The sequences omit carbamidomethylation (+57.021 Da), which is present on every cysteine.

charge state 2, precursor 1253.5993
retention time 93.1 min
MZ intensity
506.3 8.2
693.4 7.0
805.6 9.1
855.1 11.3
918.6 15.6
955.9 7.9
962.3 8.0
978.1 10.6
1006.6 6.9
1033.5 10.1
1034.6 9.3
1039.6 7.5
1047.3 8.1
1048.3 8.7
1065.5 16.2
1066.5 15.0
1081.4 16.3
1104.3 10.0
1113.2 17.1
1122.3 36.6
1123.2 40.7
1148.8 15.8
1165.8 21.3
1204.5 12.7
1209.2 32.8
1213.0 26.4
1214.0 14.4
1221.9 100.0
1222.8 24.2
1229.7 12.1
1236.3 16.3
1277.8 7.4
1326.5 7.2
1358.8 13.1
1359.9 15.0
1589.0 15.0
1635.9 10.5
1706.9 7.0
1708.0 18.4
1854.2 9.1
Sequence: M(ox)DLTAKELTEEKETAFEFLSSA
Confidence: high
Modified residues: oxidation on M1
Elemental formula: C109H172N24O41S
Calculated monoisotopic mass: 2505.1833 Da
Explained intensity: 33%
Bond coverage: 10 of 21
Annotated peaks: y5-H2O (506.3), b7 (805.6), b8 (918.6), y18-H2O 2+ (1006.6), b19 2+ (1122.3), b10 (1148.8), b20 2+ (1165.8), b21 2+ (1209.2), y11 (1229.7), b11 (1277.8), y12 (1358.8), y14 (1589.0), b14 (1635.9), b15 (1706.9), b16 (1854.2)

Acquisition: The proteins were cleaved with trypsin. Expect fragment mass errors of up to 0.5 m/z.